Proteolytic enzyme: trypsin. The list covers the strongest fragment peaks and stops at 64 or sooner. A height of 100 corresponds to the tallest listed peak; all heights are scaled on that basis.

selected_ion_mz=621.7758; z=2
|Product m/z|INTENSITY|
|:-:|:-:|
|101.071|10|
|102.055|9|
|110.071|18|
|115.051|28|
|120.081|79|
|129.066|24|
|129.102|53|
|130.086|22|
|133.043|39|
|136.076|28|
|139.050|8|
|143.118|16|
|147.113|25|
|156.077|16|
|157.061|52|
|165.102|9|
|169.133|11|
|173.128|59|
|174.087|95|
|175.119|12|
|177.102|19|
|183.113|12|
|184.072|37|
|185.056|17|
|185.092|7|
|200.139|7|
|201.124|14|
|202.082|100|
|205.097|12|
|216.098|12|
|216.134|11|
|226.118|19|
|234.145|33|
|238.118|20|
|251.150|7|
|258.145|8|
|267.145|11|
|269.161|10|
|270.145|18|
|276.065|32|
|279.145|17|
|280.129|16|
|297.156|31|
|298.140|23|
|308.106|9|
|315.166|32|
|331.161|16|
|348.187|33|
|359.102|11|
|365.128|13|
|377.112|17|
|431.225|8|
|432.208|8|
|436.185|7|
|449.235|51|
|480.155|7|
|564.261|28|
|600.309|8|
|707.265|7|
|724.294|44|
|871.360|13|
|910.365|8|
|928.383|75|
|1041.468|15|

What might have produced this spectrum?
NSLGFC[+57.0215]DTNSK
Est. probability: 99%
Other possibilities: n/a

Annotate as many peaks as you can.
y1+ = 147.11, y2+ = 234.15, y3+ = 348.19, y4+ = 449.24, y5+ = 564.26, y6+ = 724.29, y7+ = 871.36, y7++ = 436.19, y8+ = 928.38, y9+ = 1041.47, b2+ = 202.08, b3+ = 315.17, y1-H2O+ = 129.10, y1-NH3+ = 130.09, y2-H2O+ = 216.13, y3-NH3+ = 331.16, y4-H2O+ = 431.23, y4-NH3+ = 432.21, y6-NH3+ = 707.27, y8-H2O+ = 910.37, b2-H2O+ = 184.07, b2-NH3+ = 185.06, b3-H2O+ = 297.16, b3-NH3+ = 298.14, a2+ = 174.09, int. SL-CO = 173.13, int. GF-CO = 177.10, int. SL-H2O = 183.11, int. SL = 201.12, int. GF = 205.10, int. TN = 216.10, int. SLG = 258.15, int. C[+57.0215]D = 276.07, int. FC[+57.0215] = 308.11, int. C[+57.0215]DT-H2O = 359.10, int. GFC[+57.0215] = 365.13, int. C[+57.0215]DT = 377.11, int. GFC[+57.0215]D = 480.16, imm F = 120.08, imm C(cam) = 133.04

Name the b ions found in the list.
b2 and b3.

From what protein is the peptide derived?
Complement C1q subcomponent subunit A (C1qa, P31720), residues 185 to 195.

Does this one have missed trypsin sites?
It has none.

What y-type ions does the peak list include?
y1, y2, y3, y4, y5, y6, y7, y8 and y9.